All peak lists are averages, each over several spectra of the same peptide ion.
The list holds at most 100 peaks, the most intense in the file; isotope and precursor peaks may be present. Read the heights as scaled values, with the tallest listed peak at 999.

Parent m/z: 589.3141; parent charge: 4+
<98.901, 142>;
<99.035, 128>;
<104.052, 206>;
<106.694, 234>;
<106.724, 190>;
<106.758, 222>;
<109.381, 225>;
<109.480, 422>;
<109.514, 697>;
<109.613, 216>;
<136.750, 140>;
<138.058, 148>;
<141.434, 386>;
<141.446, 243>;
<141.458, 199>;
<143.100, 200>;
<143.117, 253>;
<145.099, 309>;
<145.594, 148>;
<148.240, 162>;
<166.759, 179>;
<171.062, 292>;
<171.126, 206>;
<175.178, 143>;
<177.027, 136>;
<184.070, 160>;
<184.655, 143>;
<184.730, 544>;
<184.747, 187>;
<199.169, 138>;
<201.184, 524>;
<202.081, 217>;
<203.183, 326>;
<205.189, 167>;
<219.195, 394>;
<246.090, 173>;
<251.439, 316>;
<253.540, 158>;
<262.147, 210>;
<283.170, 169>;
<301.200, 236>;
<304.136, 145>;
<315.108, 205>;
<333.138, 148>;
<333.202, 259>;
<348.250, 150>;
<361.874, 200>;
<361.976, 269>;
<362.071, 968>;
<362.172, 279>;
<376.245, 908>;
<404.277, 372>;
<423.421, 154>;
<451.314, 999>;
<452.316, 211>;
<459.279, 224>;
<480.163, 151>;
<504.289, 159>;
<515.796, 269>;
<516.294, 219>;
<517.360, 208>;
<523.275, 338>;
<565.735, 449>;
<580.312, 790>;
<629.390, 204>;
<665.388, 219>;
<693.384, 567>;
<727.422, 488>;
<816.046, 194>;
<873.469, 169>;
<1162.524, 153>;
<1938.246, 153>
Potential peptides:
1. [+304.2054]-AM[+15.9949]GIMNSFINDIFEK[+304.2054] (99%)
Modifications: an iTRAQ 8-plex tag on the N-terminus, oxidation on M2 and an iTRAQ 8-plex tag on K15; Explained intensity: 26%; Backbone bonds with an ion: 6 of 14; Stretches of unproven order: M5-I12, F13-E14
Fragment assignments: y1 at 451.31, y3 at 727.42, b1 at 376.25, b2 at 523.28, b3 at 580.31, b4 at 693.38, b2-CH4SO at 459.28, b4-CH4SO at 629.39, a1 at 348.25, a4 at 665.39, immonium M at 104.05, y1 M+1 at 452.32

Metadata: Sampled organism(s): Arabidopsis thaliana. The fragments were produced by HCD.